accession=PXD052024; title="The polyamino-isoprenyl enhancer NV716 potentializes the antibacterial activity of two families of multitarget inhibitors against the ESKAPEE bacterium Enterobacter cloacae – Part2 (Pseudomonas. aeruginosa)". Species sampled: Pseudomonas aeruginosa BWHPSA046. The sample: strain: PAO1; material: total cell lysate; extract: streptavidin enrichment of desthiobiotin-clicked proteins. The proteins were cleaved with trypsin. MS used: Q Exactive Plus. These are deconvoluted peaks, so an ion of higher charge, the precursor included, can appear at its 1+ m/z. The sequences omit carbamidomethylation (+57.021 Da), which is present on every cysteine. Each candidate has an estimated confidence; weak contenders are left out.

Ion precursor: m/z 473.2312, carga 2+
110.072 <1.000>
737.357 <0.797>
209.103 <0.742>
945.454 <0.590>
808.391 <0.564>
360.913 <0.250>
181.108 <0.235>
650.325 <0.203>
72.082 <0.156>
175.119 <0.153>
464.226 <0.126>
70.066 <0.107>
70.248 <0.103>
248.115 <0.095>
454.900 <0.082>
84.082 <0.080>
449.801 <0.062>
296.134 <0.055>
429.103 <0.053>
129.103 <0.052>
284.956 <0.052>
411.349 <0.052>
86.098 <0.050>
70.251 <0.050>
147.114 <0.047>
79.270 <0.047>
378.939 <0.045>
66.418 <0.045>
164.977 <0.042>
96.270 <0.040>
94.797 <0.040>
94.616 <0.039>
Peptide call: HASPSQYR
P(correct): 98%
Modified residues: none
Molecular formula: C40H60N14O13
Mass error: +1.5 ppm
Bond coverage: 4 of 7
Precursor neutral mass: 944.448 Da
Residues whose order the peaks leave open: P4-Y7
What each peak is:
110.072 <1.000> imm H
737.357 <0.797> y6
209.103 <0.742> b2
945.454 <0.590> precursor
808.391 <0.564> y7
360.913 <0.250> ?
181.108 <0.235> a2
650.325 <0.203> y5
72.082 <0.156> ?
175.119 <0.153> y1
464.226 <0.126> precursor-H2O++
70.066 <0.107> imm P
70.248 <0.103> ?
248.115 <0.095> ?
454.900 <0.082> ?
84.082 <0.080> ?
449.801 <0.062> ?
296.134 <0.055> b3
429.103 <0.053> ?
129.103 <0.052> ?
284.956 <0.052> ?
411.349 <0.052> ?
86.098 <0.050> ?
70.251 <0.050> ?
147.114 <0.047> ?
79.270 <0.047> ?
378.939 <0.045> ?
66.418 <0.045> ?
164.977 <0.042> ?
96.270 <0.040> ?
94.797 <0.040> ?
94.616 <0.039> ?